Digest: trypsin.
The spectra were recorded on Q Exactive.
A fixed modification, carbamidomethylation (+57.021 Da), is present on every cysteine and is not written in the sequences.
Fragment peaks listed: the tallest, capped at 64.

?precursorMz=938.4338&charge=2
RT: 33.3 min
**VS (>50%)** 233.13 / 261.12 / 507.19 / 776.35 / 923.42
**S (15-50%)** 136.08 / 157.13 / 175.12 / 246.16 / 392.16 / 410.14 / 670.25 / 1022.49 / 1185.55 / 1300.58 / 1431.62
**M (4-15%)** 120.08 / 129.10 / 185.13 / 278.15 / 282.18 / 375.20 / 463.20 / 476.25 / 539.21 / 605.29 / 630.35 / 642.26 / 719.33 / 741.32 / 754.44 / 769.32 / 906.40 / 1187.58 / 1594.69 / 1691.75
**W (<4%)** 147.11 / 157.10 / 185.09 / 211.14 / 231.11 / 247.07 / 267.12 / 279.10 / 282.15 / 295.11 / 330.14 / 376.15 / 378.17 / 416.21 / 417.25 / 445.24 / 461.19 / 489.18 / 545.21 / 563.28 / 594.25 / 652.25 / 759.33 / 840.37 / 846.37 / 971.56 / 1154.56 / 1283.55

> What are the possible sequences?
1. ALPYMDYVFGNETEAR (almost certain)

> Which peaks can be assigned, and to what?
120.08 imm F | 136.08 imm Y | 157.13 a_2 | 175.12 y_1 | 185.13 b_2 | 211.14 internal LP | 233.13 internal PY-CO | 246.16 y_2 | 247.07 internal MD | 261.12 internal PY | 267.12 internal YM-CO | 279.10 internal DY | 282.18 b_3 | 295.11 internal YM | 375.20 y_3 | 378.17 internal DYV | 392.16 internal PYM | 410.14 internal YMD | 417.25 a_4 | 445.24 b_4 | 476.25 y_4 | 507.19 internal PYMD | 605.29 y_5 | 670.25 internal PYMDY | 719.33 y_6 | 759.33 y_7-NH3 | 769.32 internal PYMDYV | 776.35 y_7 | 846.37 y_14++ | 906.40 y_8-NH3 | 923.42 y_8 | 1022.49 y_9 | 1185.55 y_10 | 1283.55 y_11-NH3 | 1300.58 y_11 | 1431.62 y_12 | 1594.69 y_13 | 1691.75 y_14

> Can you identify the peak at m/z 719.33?
The peak at m/z 719.33 is assigned to y_6, which represents the last 6 residues (NETEAR), charge 1+.

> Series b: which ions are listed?
b2, b3 and b4.

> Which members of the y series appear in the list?
y1, y2, y3, y4, y5, y6, y7, y8, y9, y10, y11, y12, y13 and y14.